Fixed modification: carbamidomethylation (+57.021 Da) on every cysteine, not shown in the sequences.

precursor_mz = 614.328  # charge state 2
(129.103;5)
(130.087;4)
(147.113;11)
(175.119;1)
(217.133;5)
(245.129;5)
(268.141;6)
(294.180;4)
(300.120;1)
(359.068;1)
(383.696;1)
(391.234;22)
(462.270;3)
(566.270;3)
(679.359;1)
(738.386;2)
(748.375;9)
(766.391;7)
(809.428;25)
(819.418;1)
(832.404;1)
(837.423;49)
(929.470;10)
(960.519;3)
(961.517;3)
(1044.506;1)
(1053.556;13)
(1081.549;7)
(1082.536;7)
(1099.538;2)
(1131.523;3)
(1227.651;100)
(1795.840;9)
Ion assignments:
147.113  y1 +K
294.180  y2 +F
391.234  y3 +P
462.270  y4 +A
960.519  y9
268.141  b2 +(pyro)-QR
566.270  b5 +PSN
679.359  b6 +L
766.391  b7 +S
383.696  b7++
837.423  b8 +A
1081.549  b10 +PF
129.103  y1-H2O
130.087  y1-NH3
748.375  b7-H2O
819.418  b8-H2O
738.386  a7
809.428  a8
1053.556  a10
1227.651  p
217.133  internal-PF-CO
245.129  internal-PF
961.517  y9 M+1
Suggested sequence: (pyro)-QRPSNLSAPFK
How sure: 0.99
Theoretical neutral mass: 1226.6408 Da
Share of listed intensity explained: 89%
Taxon: Trichoplusia ni

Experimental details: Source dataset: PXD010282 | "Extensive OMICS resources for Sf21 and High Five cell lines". Species listed for the study: Spodoptera frugiperda and Trichoplusia ni. Recorded for this sample: strain: High Five; material: cells; extract: tryptic peptides, high pH reversed-phase prefractionated; method: MaxQuant Andromeda peak list, HCD FTMS. The proteins underwent trypsin digestion. Multiply charged fragments may be listed at their singly charged m/z, since the data were charge-deconvoluted.